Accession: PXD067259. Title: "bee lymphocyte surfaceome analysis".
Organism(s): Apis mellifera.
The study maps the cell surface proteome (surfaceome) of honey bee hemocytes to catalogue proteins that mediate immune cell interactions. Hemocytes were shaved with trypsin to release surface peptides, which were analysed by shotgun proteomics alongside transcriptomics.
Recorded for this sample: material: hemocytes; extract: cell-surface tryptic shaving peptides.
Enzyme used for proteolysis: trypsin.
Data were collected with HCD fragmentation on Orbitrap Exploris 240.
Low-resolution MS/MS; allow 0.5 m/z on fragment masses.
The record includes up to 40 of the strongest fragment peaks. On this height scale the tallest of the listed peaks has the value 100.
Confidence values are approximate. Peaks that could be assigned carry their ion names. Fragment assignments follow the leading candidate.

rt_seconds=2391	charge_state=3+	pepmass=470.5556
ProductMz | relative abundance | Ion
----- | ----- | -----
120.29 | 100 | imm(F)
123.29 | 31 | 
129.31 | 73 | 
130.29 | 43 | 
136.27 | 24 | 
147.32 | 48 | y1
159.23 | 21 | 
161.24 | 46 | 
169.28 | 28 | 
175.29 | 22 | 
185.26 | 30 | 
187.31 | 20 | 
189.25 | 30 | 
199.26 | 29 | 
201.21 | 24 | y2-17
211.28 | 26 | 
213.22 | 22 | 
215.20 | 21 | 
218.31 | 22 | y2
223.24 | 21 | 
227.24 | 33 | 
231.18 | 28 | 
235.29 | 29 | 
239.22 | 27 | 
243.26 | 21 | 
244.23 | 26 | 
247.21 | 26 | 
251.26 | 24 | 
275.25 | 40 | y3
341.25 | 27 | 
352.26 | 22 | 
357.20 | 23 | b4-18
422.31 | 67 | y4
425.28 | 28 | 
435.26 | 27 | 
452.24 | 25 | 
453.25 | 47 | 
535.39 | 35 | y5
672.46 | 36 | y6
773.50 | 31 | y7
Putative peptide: AGMDDFTHIFGAK (prob. 0.99)
PTMs: none
Molecular formula: C63H92N16O19S
Monoisotopic mass: 1408.6445 Da
Precursor mass error: +0.3 ppm
Intensity explained: 33%
Cleavages seen: 7 of 12
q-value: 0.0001
From protein: Acyl-coenzyme A oxidase (LOC552757, A0A7M7MUI6)
Organism: Apis mellifera
Precursor neutral mass: 1408.645 Da